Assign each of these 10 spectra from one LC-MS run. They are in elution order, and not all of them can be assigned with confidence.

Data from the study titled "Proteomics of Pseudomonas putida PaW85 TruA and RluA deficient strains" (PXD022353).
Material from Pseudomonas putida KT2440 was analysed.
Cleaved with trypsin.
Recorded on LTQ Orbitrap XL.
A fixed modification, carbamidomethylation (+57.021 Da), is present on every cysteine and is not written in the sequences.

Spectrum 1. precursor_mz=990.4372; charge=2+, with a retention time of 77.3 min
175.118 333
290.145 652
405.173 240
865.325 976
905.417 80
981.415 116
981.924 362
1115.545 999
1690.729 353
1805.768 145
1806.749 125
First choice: MRELALQSAN[+0.9840]GSNSDDDR
Probability correct: 0.40
Other possibilities: n/a
Ions assigned: y1 175.118, y2 290.145, y3 405.173, y8 865.325, p-NH3 2+ 981.924, b10 1115.545, b16 1690.729, b17 1805.768

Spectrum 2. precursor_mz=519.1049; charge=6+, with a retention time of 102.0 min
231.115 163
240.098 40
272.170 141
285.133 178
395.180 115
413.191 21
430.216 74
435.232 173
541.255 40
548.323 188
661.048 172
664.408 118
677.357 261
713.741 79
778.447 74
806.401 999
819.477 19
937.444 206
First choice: HFQQQDGEGTPDRTLHEQLVKPLHGLK isolated at M+1
Probability correct: 0.60
Other possibilities: n/a
Ions assigned: b2 285.133, b3-H2O 395.180, b3 413.191, b4 541.255, y17 3+ 661.048, y6 664.408, y19 3+ 713.741

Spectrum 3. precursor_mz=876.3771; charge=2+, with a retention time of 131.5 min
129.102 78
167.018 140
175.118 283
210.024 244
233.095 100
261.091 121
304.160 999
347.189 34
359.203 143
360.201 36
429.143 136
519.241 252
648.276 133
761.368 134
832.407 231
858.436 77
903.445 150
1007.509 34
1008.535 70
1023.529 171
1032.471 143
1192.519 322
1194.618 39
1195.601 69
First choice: EMADLCEAALEGN[+0.9840]AEK
Probability correct: 0.95
Other possibilities: n/a
Ions assigned: y1-H2O 129.102, a2 233.095, b2 261.091, y3 347.189, b4-H2O 429.143, y5 519.241, y6 648.276, y7 761.368, y8 832.407, y9 903.445, y10 1032.471, y11 1192.519

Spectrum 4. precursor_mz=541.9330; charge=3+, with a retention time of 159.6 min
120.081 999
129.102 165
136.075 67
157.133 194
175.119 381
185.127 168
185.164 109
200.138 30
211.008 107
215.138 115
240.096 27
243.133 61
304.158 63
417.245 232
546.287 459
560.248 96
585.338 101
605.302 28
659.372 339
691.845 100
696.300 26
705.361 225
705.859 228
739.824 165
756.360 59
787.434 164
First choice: LCAASGFEQLELER isolated at M+1
Probability correct: 0.98
Other possibilities: n/a
Ions assigned: Imm-F 120.081, y1 175.119, int(LE-CO) 215.138, int(LE) 243.133, y2 304.158, y3 417.245, y4 546.287, b6 560.248, y5 659.372, y6 787.434

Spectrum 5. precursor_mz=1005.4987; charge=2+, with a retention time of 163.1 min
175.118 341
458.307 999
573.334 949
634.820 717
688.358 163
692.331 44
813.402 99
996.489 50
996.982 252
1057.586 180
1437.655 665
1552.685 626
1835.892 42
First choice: ALAELEDNFRYN[+0.9840]DAVIR
Probability correct: 0.90
Other possibilities: n/a
Ions assigned: y1 175.118, y4 458.307, y5 573.334, y10 2+ 634.820, y6 688.358, y11 2+ 692.331, y13 2+ 813.402, p-H2O 2+ 996.489, p-NH3 2+ 996.982, b12 1437.655, b13 1552.685, b16 1835.892

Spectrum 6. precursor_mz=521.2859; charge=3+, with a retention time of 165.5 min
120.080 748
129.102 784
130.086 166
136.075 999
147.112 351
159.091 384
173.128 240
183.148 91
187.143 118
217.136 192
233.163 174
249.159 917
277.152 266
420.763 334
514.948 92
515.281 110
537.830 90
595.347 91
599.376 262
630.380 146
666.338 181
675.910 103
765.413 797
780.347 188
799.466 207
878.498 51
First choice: QGWDTFVKPELIK isolated at M+1
Probability correct: 0.90
Other possibilities: n/a
Ions assigned: Imm-F 120.080, y1-H2O 129.102, y1-NH3 130.086, y1 147.112, Imm-W 159.091, y3 2+ 187.143, p-H2O 3+ 514.948, p-H2O 3+ isotope 515.281, y9 2+ 537.830, y10 2+ 595.347, y5 599.376

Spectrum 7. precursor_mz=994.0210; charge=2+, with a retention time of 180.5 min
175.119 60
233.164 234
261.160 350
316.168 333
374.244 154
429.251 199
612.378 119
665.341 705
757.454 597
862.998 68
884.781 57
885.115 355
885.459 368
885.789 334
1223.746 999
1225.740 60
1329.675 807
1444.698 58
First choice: AIMLIDPPFEQADELKR isolated at M+1
Probability correct: 0.90
Other possibilities: n/a
Ions assigned: y1 175.119, b3 316.168, b4 429.251, y11 2+ 665.341, y11 1329.675, y12 1444.698

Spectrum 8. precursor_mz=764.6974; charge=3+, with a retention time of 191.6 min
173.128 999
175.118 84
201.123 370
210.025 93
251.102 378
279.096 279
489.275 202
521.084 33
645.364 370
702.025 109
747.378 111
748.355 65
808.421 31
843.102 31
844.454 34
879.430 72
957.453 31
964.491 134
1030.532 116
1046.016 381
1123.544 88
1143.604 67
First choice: DYVSLN[+0.9840]ESFISNNYGVSINR
Probability correct: 0.65
Other possibilities: DYVSLNESFISNNYGVSINR isolated at M+1 (prob. 0.20)
The extra dalton could be deamidation or an isotope peak.
Ions assigned for the first candidate: y1 175.118, a2 251.102, b2 279.096, y4 489.275, y6 645.364, y7 808.421, y10 1123.544

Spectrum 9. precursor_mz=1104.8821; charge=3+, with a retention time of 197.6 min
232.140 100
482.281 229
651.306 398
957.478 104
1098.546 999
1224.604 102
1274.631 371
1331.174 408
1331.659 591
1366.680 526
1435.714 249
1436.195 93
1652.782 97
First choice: EIAEHALTATVVASEHEDLCQQVQAVLHGR isolated at M+1
Probability correct: 0.55
Other possibilities: n/a
Ions assigned: y2 232.140, y4 482.281, b6 651.306, p-H2O 3+ 1098.546, y23 2+ 1274.631, y24 2+ 1331.174, y25 2+ 1366.680

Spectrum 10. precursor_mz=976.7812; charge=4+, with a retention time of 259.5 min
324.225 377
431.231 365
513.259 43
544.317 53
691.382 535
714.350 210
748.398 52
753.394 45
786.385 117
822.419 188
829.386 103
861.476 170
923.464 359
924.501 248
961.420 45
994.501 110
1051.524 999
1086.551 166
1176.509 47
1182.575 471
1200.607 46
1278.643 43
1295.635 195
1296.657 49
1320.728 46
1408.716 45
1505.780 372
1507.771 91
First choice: QAPWILWITDLSIKDPFFILPIIMGATMFIQQR isolated at M+1
Probability correct: 0.90
Other possibilities: n/a
Ions assigned: int(ILP) 324.225, y3 431.231, y4 544.317, y5 691.382, y13 2+ 753.394, y6 822.419, y7 923.464, y8 994.501, y9 1051.524, y11 1295.635, y12 1408.716, y13 1505.780